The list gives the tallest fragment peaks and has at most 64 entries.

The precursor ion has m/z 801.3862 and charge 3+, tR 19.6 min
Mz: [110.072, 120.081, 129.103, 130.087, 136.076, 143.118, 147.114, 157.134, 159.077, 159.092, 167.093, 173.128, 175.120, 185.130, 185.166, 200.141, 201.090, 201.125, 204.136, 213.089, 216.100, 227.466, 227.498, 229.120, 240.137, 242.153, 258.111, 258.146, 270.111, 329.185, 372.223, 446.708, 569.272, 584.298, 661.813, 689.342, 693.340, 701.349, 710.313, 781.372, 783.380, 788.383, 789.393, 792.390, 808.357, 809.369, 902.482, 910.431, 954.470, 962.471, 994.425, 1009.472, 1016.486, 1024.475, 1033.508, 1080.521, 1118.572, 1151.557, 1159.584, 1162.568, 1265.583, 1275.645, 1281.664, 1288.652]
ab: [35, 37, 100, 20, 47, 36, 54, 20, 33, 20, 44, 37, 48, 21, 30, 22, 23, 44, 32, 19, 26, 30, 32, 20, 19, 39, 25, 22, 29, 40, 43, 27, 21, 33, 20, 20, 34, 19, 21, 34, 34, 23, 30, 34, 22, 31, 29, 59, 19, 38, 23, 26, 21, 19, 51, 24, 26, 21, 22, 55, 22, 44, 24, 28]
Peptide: HH[Carbamidomethyl]NTYVTNLNAAVEGTEFAEK
Confidence: 30%
Competing matches: [Carbamidomethyl]-HHNTYVTNLNAAVEGTEFAEK 20%; H[Carbamidomethyl]HNTYVTNLNAAVEGTEFAEK 20%
Observed mass: 2401.137 Da
Annotated peaks under the best match:
110.072	imm H
120.081	imm F
129.103	y1-H2O
130.087	y1-NH3
136.076	imm Y
147.114	y1
258.146	y2-H2O
329.185	y3-H2O
446.708	b7-H2O++
569.272	b9++
661.813	b11++
710.313	b5
781.372	y7
788.383	y15-H2O++
809.369	b6
910.431	b7
1009.472	y9
1024.475	b8
1080.521	y10
1151.557	y11
1265.583	y12

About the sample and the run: The digestion used trypsin. Recorded with HCD fragmentation (instrument: Q Exactive HF).